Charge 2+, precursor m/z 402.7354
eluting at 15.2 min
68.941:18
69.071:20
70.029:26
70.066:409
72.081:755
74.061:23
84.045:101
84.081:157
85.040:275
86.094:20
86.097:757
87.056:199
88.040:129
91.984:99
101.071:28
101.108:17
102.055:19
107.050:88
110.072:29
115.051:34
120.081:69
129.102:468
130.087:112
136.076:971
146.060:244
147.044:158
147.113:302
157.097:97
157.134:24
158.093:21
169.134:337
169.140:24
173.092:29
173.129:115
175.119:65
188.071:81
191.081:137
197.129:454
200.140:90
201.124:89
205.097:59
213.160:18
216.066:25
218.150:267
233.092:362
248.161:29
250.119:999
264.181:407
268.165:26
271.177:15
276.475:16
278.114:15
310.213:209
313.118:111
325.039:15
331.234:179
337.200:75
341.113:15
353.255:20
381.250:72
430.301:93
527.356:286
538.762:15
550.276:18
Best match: NYPVLAK
Probability correct: 0.98
Calculated monoisotopic mass: 803.4541 Da; Share of listed intensity explained: 74%; Residues the ladder does not order: N1-Y2
Peak assignments:
70.066	imm. P
72.081	imm. V
84.081	imm. K-NH3
86.097	imm. L/I
87.056	a1
101.108	imm. K
129.102	y1-H2O
130.087	y1-NH3
136.076	imm. Y
147.113	y1
169.134	PV-CO internal
197.129	PV internal
200.140	y2-H2O
201.124	y2-NH3
213.160	VL internal
218.150	y2
250.119	a2
264.181	y5 2+
278.114	b2
310.213	PVL internal
331.234	y3
337.200	y6-NH3 2+
381.250	PVLA internal
430.301	y4
527.356	y5

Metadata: Origin (species): Vibrio anguillarum. Protease: trypsin. Acquisition: HCD on Q Exactive.